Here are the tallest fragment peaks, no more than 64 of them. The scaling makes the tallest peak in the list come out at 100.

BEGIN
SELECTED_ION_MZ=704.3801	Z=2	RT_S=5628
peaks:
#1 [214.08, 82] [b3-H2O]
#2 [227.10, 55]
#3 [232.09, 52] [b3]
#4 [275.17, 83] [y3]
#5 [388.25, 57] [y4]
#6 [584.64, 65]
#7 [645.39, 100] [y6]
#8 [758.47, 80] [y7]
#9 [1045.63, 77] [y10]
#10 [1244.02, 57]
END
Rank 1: SSGMSSLLGK(lac)IGAK (prob. 0.40); or none of these (prob. 0.60)

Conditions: Organism: Homo sapiens. Conditions of this sample: strain: HepG2; material: cells; health: hepatoblastoma; genotype: wild type; extract: lysine lactylation peptide enrichment (pan anti-Kla). Cleaved with trypsin. Which instrument and fragmentation? Q Exactive HF and HCD.